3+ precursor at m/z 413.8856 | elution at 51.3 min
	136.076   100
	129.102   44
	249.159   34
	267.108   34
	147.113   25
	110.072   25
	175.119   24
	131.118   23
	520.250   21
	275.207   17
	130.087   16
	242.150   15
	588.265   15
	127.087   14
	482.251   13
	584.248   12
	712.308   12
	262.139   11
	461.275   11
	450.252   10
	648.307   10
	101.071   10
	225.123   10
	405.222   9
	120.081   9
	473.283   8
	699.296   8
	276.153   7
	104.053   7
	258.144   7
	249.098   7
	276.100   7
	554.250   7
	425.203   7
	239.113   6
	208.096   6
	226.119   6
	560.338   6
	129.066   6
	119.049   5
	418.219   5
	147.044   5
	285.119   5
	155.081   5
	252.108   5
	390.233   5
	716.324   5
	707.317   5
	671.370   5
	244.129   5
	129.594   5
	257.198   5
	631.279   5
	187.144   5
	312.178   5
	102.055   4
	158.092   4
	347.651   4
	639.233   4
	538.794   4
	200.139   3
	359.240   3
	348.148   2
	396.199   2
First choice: YLGAM(ox)QVADKK
Confidence in the match: almost certain, 99%
Modifications: oxidation on M5 | Formula: C54H90N14O17S | Calculated monoisotopic mass: 1238.6329 Da | Precursor error: +1.7 ppm | Share of listed intensity explained: 47% | Protein: Beta-catenin-like protein 1 (CTNNBL1, Q8WYA6) | Residues: 448-458 | Taxon: Homo sapiens
Peak assignments: 136.076 (immonium Y), 129.102 (y1-H2O), 249.159 (a2), 147.113 (y1), 275.207 (y2), 130.087 (y1-NH3), 242.150 (int LGA), 482.251 (y9++), 461.275 (y4), 450.252 (y9-CH4SO++), 101.071 (immonium Q), 104.053 (immonium M), 276.100 (int GAM(ox)), 560.338 (y5), 418.219 (y7++), 390.233 (y3), 671.370 (y6-NH3), 129.594 (y2-NH3++), 257.198 (y2-H2O), 538.794 (y10++)

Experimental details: Sample from Homo sapiens. Sample details: strain: primary erythroid progenitor (CFU-E) cells; material: whole cell lysate; clinical group: healthy donor; treatment: unstimulated, growth factor deprived; method: label-free LC-MS/MS, Q Exactive. The protein sample was treated with trypsin for digestion. Spectra were acquired by HCD fragmentation.